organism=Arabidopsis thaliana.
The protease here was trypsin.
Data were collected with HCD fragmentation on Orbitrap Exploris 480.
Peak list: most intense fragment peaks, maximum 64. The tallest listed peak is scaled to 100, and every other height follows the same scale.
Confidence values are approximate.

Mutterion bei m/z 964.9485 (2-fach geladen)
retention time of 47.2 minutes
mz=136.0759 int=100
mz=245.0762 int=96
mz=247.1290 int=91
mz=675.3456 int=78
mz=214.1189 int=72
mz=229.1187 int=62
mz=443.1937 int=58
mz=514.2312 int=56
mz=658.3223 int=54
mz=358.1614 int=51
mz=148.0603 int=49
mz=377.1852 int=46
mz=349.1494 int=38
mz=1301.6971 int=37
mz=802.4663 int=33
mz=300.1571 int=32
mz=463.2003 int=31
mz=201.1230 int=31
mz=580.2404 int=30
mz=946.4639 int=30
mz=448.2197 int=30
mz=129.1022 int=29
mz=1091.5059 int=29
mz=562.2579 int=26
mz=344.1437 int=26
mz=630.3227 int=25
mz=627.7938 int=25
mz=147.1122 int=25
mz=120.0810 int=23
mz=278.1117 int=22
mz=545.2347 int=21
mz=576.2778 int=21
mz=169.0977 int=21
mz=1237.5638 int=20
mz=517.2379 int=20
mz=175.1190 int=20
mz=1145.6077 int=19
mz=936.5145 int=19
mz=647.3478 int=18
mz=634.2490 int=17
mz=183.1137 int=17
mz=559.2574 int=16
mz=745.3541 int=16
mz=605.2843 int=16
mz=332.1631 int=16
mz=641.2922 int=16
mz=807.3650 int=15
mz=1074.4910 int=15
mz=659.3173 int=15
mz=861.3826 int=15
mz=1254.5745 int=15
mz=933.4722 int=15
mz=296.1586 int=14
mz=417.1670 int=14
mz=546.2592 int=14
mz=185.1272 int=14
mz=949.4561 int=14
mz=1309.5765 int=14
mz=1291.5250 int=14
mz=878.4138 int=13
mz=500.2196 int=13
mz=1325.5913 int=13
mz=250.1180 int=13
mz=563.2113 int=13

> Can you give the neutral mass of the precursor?
From (m/z − 1.00728) × 2 we get 1927.882 Da.

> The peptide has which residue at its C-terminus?
E (glutamate).

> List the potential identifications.
VNYANISTNNYALDEVE
Probability correct: 99%

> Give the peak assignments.
136.0759 is imm(Y) | 148.0603 is y1 | 183.1137 is int. IS-18 | 185.1272 is int. AL | 201.1230 is int. IS | 214.1189 is b2 | 229.1187 is y2-18 | 245.0762 is int. DE | 247.1290 is y2 | 250.1180 is int. NY-28 | 278.1117 is int. NY | 300.1571 is int. ALD | 344.1437 is int. DEV | 349.1494 is int. NYA | 358.1614 is y3-18 | 377.1852 is b3 | 448.2197 is b4 | 545.2347 is b5-17 | 562.2579 is b5 | 647.3478 is a6 | 658.3223 is b6-17 | 675.3456 is b6 | 745.3541 is b7-17 | 1074.4910 is b10-17 | 1091.5059 is b10 | 1237.5638 is b11-17 | 1254.5745 is b11

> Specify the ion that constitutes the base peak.
Assignment for m/z 136.0759: imm(Y), i.e. the immonium ion of tyrosine.

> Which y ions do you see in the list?
y1 and y2.